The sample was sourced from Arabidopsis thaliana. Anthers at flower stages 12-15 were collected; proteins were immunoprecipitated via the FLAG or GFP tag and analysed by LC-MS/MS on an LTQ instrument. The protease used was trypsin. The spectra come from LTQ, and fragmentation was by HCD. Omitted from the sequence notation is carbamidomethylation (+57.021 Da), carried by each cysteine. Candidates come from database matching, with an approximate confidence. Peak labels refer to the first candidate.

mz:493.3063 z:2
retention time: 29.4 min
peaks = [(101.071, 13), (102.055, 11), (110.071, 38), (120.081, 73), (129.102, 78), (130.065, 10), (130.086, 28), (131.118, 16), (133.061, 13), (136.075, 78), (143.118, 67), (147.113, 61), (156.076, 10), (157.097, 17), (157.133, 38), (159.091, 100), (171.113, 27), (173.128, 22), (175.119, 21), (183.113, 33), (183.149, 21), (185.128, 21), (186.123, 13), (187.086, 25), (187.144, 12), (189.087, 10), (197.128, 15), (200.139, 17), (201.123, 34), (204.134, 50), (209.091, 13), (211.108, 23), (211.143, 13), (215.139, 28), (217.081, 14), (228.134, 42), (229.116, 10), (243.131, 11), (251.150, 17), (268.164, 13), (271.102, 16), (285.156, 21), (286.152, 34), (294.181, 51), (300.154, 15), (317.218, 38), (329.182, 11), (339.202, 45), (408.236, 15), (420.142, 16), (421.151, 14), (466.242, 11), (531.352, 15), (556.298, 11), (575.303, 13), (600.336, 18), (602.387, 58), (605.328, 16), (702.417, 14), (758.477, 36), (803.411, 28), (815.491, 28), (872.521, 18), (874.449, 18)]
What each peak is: 147.113 [y1]; 204.134 [y2]; 317.218 [y3]; 531.352 [y5]; 602.387 [y6]; 758.477 [y8]; 872.521 [y9]; 228.134 [b2]; 285.156 [b3]; 129.102 [y1-H2O]; 130.086 [y1-NH3]; 186.123 [y2-H2O]; 211.108 [b2-NH3]; 200.139 [a2]; 329.182 [internal-GVAT]
Proposed sequence: LNGVATIIGK
Conf.: 99%
Modifications: none
Precursor error: +1.3 ppm
Share of listed intensity explained: 30%
Bond coverage: 8 of 9
Probable second peptide in the scan: LADLLDEAK, charge 2, m/z 494.27; its peaks: 185.128 [b2]; 300.154 [b3]; 575.303 [y5]; 803.411 [y7]; 874.449 [y8]